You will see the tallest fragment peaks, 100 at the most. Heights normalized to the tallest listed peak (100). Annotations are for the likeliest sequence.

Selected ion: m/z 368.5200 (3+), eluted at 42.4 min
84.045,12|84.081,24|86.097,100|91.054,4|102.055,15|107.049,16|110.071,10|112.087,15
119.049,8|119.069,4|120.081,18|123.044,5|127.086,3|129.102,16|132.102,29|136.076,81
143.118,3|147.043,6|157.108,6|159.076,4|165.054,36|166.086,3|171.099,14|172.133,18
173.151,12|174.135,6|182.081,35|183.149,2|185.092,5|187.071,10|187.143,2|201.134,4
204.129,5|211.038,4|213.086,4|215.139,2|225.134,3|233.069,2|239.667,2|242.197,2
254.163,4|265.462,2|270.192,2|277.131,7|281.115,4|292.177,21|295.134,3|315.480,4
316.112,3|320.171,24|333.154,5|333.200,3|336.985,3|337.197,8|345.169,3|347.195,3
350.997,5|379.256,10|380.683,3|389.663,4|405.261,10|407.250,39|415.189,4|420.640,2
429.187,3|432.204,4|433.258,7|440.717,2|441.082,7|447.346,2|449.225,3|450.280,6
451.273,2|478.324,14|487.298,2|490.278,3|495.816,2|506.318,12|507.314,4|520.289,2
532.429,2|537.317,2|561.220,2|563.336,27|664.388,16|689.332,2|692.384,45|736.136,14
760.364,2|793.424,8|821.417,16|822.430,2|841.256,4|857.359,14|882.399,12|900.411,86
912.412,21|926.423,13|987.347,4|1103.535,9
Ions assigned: [(86.097, "L/I immonium"), (136.076, "Y immonium"), (692.384, "b6"), (407.250, "b3"), (182.081, "y1"), (563.336, "b5"), (821.417, "b7"), (664.388, "a6"), (102.055, "E immonium"), (112.087, "R-NH3 immonium"), (478.324, "a4"), (506.318, "b4"), (84.045, "E-H2O immonium"), (110.071, "H immonium"), (379.256, "a3"), (793.424, "a7"), (204.129, "b3++"), (316.112, "int. GEE"), (127.086, "b2-NH3++"), (270.192, "b2"), (242.197, "a2")]
Likeliest peptide: RIHVGEETY (0.99)
Calculated monoisotopic mass: 1102.5407 Da
Mass error: -2.3 ppm
Share of listed intensity explained: 43%
Backbone bonds with an ion: 7 of 8
From protein: Zinc finger protein 10 (ZNF10, P21506)
Residues whose order the peaks leave open: R1-I2

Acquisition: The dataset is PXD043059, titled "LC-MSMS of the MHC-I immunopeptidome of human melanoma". The material is from Homo sapiens. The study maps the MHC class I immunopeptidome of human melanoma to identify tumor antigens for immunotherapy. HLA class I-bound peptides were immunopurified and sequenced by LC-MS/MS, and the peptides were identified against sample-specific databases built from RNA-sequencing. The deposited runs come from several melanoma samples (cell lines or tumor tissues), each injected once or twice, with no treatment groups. Prep note: protease digestion skipped. The instrument was orbitrap.